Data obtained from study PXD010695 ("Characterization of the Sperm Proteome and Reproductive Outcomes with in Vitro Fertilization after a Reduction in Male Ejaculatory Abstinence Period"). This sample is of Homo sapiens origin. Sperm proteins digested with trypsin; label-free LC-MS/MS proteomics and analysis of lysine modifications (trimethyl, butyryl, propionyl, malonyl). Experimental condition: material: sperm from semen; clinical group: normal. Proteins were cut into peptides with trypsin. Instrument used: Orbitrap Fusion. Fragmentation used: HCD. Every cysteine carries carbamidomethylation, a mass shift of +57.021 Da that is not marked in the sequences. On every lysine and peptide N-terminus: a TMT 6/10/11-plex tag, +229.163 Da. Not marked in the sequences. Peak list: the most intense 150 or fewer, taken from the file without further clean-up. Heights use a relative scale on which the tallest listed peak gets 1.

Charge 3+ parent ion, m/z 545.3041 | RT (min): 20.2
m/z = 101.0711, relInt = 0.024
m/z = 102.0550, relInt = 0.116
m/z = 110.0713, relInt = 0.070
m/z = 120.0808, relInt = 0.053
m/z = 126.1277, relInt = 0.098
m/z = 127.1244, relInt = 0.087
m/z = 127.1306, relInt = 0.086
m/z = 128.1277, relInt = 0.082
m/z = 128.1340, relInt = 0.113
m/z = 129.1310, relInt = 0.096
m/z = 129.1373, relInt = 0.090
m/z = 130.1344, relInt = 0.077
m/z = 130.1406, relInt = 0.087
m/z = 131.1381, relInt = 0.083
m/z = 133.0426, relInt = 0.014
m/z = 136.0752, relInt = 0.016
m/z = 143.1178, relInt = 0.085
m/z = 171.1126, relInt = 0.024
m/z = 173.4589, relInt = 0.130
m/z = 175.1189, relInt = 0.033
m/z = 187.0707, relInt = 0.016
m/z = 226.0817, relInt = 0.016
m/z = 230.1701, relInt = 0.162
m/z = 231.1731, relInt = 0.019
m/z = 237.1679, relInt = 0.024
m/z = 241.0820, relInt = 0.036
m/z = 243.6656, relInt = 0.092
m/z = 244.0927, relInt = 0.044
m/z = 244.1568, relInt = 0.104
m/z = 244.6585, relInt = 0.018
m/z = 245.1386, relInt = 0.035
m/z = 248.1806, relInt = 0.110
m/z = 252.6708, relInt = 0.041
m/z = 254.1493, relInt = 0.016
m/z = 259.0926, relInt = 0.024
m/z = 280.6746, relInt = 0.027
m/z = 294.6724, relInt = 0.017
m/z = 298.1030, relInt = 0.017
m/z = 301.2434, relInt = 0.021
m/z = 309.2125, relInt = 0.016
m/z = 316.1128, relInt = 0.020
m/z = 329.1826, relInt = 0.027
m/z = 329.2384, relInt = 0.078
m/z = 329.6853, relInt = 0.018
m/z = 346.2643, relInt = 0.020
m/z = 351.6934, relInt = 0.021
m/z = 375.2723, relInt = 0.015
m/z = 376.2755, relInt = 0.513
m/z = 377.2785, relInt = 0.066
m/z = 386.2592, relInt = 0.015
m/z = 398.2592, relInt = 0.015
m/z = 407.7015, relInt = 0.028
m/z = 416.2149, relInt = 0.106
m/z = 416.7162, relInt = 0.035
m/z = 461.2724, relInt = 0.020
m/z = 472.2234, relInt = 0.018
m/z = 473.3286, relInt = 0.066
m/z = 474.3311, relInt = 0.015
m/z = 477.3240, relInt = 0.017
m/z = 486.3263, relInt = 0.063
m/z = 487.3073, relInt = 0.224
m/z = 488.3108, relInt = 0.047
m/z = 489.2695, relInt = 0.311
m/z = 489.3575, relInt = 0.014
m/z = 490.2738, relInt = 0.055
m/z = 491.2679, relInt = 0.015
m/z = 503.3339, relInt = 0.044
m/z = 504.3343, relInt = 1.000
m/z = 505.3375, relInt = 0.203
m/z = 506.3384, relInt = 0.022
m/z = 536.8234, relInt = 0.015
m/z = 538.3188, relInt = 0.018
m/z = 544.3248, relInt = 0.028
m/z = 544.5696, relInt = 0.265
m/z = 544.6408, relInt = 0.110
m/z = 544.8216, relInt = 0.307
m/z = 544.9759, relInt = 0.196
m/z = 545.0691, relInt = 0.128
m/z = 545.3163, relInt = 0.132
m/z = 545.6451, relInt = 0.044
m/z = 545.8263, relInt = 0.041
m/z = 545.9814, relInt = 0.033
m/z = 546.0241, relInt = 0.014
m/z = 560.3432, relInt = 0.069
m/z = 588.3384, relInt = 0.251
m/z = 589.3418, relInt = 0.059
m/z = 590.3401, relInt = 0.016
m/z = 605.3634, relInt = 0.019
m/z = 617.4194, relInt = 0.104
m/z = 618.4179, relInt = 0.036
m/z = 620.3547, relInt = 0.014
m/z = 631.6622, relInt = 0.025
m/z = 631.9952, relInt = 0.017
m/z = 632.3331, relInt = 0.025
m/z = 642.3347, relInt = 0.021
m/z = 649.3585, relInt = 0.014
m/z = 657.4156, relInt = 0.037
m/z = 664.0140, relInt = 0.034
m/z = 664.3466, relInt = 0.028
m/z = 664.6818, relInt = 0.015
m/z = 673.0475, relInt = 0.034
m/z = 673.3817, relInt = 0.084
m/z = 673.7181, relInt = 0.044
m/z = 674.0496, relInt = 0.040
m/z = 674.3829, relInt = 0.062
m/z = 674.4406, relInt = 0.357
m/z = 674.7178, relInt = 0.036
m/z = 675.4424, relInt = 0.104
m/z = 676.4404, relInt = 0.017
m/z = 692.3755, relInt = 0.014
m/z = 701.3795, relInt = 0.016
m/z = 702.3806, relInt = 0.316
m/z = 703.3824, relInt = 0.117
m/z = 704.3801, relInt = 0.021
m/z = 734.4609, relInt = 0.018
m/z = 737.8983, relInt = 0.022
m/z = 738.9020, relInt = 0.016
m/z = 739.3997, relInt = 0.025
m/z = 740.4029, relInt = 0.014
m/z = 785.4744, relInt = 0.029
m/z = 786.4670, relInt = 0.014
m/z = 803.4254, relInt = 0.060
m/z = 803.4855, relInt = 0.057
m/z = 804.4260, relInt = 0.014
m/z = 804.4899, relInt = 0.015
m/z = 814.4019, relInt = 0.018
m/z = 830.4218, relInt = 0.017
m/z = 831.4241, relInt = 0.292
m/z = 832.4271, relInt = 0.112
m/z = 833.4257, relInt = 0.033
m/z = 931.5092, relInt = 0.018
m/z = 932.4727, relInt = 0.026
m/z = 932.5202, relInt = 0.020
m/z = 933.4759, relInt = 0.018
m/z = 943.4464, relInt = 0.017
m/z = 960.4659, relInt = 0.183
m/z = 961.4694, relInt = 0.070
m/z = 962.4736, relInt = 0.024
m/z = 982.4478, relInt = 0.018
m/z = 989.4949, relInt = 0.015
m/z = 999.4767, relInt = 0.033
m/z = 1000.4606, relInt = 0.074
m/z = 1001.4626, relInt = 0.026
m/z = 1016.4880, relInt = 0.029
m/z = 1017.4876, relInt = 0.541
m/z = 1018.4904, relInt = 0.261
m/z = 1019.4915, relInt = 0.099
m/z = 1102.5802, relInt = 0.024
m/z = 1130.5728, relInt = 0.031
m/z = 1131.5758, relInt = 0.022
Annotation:
y1	376.2755
y2	504.3343
y2^2	252.6708
y3	617.4194
y3^2	309.2125
y4	674.4406
y5	803.4855
y6	932.5202
b1	329.2384
b2	489.2695
b3	588.3384
b4	702.3806
b5	831.4241
b6	960.4659
b7	1017.4876
b8	1130.5728
y2-H2O	486.3263
y2-NH3	487.3073
y2-NH3^2	244.1568
y4-NH3	657.4156
y5-H2O	785.4744
b5-NH3	814.4019
b6-NH3	943.4464
b7-H2O	999.4767
b7-NH3	1000.4606
a1	301.2434
a2	461.2724
a3	560.3432
a4	674.3829
a5	803.4254
a6	932.4727
a7	989.4949
a8	1102.5802
internal GI-CO	143.1178
internal GI	171.1126
internal EG	187.0707
internal NE-H2O	226.0817
internal EE-H2O	241.0820
internal NE	244.0927
internal EE	259.0926
internal EEG-H2O	298.1030
internal EEG	316.1128
immonium Q	101.0711
immonium E	102.0550
immonium C(cam)	133.0426
tag ion	230.1701
reporter	126.1277
reporter	127.1244
reporter	127.1306
reporter	128.1277
reporter	128.1340
reporter	129.1310
reporter	129.1373
reporter	130.1344
reporter	130.1406
reporter	131.1381
tag ion 13C	231.1731
y2-NH3^2 13C	244.6585
y1 13C	377.2785
y2-NH3 13C	488.3108
b2 13C	490.2738
y2 13C	505.3375
y2 13C2	506.3384
b3 13C	589.3418
b3 13C2	590.3401
y3 13C	618.4179
y4 13C	675.4424
y4 13C2	676.4404
b4 13C	703.3824
b4 13C2	704.3801
a5 13C	804.4260
y5 13C	804.4899
b5 13C	832.4271
b5 13C2	833.4257
a6 13C	933.4759
b6 13C	961.4694
b6 13C2	962.4736
b7-NH3 13C	1001.4626
b7 13C	1018.4904
b7 13C2	1019.4915
b8 13C	1131.5758
Putative IDs: {"VCVNEEGIQK": 0.99}
Modified residues: only the fixed ones
Molecular formula: C64[13C]8H122N16[15N]2O22S
Error: -0.4 ppm
Explained intensity: 72%
Bond coverage: 9 of 9
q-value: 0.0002
Organism: Homo sapiens
Measured neutral mass: 1632.890 Da
Residues the ladder does not order: none